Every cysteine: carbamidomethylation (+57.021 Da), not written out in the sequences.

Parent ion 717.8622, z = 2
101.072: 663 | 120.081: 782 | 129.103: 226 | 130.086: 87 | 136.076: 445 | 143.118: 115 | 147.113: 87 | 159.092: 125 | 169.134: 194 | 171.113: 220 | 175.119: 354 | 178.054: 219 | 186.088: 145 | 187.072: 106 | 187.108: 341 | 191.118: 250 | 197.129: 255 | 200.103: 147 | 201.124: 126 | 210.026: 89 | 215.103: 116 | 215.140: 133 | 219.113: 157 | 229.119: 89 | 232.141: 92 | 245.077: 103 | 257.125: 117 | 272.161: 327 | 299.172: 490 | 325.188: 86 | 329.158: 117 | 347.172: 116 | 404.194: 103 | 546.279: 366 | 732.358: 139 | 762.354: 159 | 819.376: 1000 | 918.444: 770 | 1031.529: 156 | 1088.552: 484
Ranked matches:
* FAQGLVGSEGAWGR	very strong, 99%
Molecular formula: C64H95N19O19 | Mass error: +3.3 ppm | Share of listed intensity explained: 70% | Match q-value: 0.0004 | Neutral mass: 1433.710 Da | Residues the ladder does not order: F1-A2, S8-E9, G10-W12
Peak labels: 175.119 -> y1, 232.141 -> y2, 546.279 -> y5, 762.354 -> y7, 819.376 -> y8, 918.444 -> y9, 1031.529 -> y10, 1088.552 -> y11, 219.113 -> b2, 347.172 -> b3, 404.194 -> b4, 329.158 -> b3-H2O, 191.118 -> a2, 143.118 -> internal GL-CO, 171.113 -> internal GL, 186.088 -> internal QG, 187.072 -> internal EG, 200.103 -> internal AQ, 257.125 -> internal AQG, 299.172 -> internal QGL, 101.072 -> imm(Q), 120.081 -> imm(F), 159.092 -> imm(W)

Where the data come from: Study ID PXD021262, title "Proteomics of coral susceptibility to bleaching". Experimental condition: organism: Montipora capitata; material: coral tissue and skeletal matrix. The proteins had been digested by trypsin. MS2 spectra: HCD, acquired on Q Exactive.